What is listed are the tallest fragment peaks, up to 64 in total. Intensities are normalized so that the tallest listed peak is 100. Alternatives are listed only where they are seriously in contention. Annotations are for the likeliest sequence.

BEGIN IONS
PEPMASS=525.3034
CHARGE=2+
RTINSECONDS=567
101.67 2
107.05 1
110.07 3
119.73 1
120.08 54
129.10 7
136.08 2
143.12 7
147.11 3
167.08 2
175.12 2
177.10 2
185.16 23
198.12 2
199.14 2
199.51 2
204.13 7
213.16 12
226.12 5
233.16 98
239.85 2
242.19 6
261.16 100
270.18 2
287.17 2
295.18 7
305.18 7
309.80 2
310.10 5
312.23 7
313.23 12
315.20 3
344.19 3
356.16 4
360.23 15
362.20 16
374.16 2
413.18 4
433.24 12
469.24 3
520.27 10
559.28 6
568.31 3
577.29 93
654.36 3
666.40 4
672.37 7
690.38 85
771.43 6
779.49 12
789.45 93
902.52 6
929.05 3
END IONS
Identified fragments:
- 147.11: y1
- 204.13: y2
- 305.18: y3
- 362.20: y4
- 433.24: y5
- 520.27: y6
- 577.29: y7
- 690.38: y8
- 789.45: y9
- 902.52: y10
- 261.16: b2
- 360.23: b3
- 129.10: y1-H2O
- 287.17: y3-H2O
- 344.19: y4-H2O
- 559.28: y7-H2O
- 672.37: y8-H2O
- 771.43: y9-H2O
- 233.16: a2
- 185.16: internal LV-CO
- 213.16: internal LV
- 270.18: internal VIG
- 120.08: Imm-F
Matches:
1. FLVIGSAGTGK	0.99
Chemical formula: C48H80N12O14 | Theoretical neutral mass: 1048.5917 Da | Matched intensity: 85% | Bonds covered: 10 of 10

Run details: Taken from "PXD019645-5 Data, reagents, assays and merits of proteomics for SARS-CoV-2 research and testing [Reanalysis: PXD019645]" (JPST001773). The proteins underwent trypsin digestion. Run on Orbitrap Fusion Lumos.